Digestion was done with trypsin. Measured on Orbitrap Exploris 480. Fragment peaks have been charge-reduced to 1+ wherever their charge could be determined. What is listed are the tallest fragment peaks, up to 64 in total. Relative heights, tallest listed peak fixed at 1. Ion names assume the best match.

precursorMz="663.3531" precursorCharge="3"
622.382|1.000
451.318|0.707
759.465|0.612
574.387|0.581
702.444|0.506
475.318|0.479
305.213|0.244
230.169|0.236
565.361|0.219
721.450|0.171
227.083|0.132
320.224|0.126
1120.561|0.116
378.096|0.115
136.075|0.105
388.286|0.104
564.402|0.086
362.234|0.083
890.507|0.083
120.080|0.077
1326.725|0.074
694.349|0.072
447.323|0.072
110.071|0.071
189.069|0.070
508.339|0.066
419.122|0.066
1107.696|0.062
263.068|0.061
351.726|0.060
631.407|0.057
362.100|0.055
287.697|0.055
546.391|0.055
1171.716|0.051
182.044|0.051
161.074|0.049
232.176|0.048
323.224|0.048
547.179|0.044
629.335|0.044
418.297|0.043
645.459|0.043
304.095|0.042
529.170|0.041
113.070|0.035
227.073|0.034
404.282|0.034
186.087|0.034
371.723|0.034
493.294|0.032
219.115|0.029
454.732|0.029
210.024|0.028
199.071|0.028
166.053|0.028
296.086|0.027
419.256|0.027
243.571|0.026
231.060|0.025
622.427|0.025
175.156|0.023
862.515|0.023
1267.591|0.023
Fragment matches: 161.074 (int(GM-CO)) | 186.087 (int(QG)) | 189.069 (int(GM)) | 231.060 (int(DD)) | 263.068 (int(DM(+15.99))) | 304.095 (int(GMD)) | 305.213 (tag ion) | 362.100 (int(MDD)) | 362.234 (b1) | 378.096 (int(DDM(+15.99))) | 419.122 (int(GMDD)) | 447.323 (a2) | 451.318 (y1) | 475.318 (b2) | 508.339 (y2) | 546.391 (a3) | 565.361 (y3) | 574.387 (b3) | 622.382 (y4) | 702.444 (b4) | 721.450 (y5) | 759.465 (b5) | 862.515 (a6) | 890.507 (b6) | 1120.561 (b8) | 1267.591 (b9)
Match: (+304.21)-GIVQGMDDM(+15.99)VGGGK(+304.21)
Reliability: confident, 99%
Other possibilities: none
Mods: a TMTpro tag on the N-terminus, oxidation on M9 and a TMTpro tag on K14 | Calculated mass: 1987.0364 Da | Backbone bonds with an ion: 12 of 13 | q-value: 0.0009